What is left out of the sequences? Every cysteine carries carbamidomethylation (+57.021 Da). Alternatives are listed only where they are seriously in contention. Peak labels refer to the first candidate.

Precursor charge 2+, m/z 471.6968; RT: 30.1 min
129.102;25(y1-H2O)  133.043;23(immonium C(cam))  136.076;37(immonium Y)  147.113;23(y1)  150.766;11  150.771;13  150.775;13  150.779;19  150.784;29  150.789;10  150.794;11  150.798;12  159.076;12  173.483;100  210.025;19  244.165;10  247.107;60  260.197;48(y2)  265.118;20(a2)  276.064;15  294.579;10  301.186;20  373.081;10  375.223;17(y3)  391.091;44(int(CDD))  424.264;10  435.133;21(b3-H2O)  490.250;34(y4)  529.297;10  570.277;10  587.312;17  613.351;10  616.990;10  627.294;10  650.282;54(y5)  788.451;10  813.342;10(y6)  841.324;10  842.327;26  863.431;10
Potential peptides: {"EYCDDIK": 0.99}
Theoretical neutral mass: 941.3800 Da | Explained intensity: 41% | Cleavages seen: 6 of 6 | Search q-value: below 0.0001 | From protein: tyrosine--tRNA ligase (CHLRE_03g145727v5, A0A2K3DVA7) | Location: 234-240 | Protein's organism: Chlamydomonas reinhardtii | Neutral mass: 941.379 Da

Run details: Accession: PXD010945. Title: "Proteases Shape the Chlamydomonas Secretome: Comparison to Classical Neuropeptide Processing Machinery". Species sampled: Chlamydomonas reinhardtii. The sample: material: soluble secretome of mating gametes; extract: SDS-PAGE gel slice, tryptic digest. The protein sample was treated with trypsin for digestion. Spectra from Orbitrap Fusion, fragmentation method HCD.